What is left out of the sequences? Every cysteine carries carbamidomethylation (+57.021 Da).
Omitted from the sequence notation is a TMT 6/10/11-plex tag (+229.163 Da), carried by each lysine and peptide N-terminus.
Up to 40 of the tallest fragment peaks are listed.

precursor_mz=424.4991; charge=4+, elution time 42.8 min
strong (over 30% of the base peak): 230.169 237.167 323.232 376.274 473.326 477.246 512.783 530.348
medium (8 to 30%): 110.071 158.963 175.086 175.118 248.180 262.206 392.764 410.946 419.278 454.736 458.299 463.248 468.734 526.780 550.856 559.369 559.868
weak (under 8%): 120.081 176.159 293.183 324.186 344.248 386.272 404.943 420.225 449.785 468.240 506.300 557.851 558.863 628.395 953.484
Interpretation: RHW(+15.99)GGNVLGPK
Conf.: likely
Peak assignments: 477.246 b(6)++, 376.274 y(1), 230.169 cleaved tag, 237.167 y(2)++, 530.348 y(3), 473.326 y(2), 110.071 Imm-H, 526.780 b(7)++, 468.734 b(6)-NH3++, 386.272 b(1), 953.484 b(6), 506.300 b(2)-NH3, 420.225 b(5)++, 468.240 b(6)-H2O++

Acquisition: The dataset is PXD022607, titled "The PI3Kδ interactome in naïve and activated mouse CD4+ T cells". Origin (species): Mus musculus. Sample details: material: CD4+ T cell blasts; extract: streptavidin affinity purification; mixed: p110δ-AviTag vs control pull-down, unstimulated vs TCR-stimulated. Proteins were proteolysed with trypsin. The spectra come from Q Exactive Plus, and fragmentation was by HCD.